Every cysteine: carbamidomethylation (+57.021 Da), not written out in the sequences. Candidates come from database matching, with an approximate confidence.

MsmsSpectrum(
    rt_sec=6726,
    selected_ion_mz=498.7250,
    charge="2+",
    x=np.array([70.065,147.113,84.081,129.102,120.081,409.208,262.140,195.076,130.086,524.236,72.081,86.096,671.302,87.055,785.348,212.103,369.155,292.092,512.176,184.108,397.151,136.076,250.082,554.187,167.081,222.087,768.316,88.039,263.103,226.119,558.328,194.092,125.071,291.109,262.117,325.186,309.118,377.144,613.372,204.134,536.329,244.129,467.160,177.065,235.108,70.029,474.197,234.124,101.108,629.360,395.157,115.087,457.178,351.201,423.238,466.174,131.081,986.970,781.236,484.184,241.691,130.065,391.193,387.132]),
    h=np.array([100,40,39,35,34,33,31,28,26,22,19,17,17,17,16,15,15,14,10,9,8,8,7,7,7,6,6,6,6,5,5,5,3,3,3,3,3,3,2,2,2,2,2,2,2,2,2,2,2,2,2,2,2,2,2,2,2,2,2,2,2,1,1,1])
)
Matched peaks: 147.113 y1+ +K, 262.140 y2+ +D, 409.208 y3+ +F, 524.236 y4+ +D, 671.302 y5+ +F, 785.348 y6+ +N, 212.103 b2+ +NP, 129.102 y1-H2O+, 130.086 y1-NH3+, 244.129 y2-H2O+, 391.193 y3-H2O+, 768.316 y6-NH3+, 194.092 b2-H2O+, 195.076 b2-NH3+, 309.118 b3-NH3+, 87.055 a1+, 184.108 a2+, 234.124 internal NF-CO, 235.108 internal FD-CO, 262.117 internal NF, 263.103 internal FD, 377.144 internal NFD, 474.197 internal PNFD, 70.065 Imm-P, 84.081 Imm-K-NH3, 88.039 Imm-D, 101.108 Imm-K, 120.081 Imm-F
Sequence: NPNFDFDK - 99%
Elemental formula: C45H61N11O15 | Calculated mass: 995.4349 Da | Precursor error: +0.6 ppm | Backbone bonds with an ion: 6 of 7 | Protein: Putative peptidyl-prolyl cis-trans isomerase HP_0175 (HP_0175, P56112) | Observed mass: 995.435 Da

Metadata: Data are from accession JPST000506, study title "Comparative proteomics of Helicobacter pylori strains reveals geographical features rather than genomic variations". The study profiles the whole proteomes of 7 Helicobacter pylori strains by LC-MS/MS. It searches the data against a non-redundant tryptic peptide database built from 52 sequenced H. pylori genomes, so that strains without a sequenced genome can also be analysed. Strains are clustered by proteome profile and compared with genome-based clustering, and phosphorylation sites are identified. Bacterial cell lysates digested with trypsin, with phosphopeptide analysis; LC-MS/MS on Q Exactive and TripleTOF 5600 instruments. Enzymatic digestion was performed using trypsin.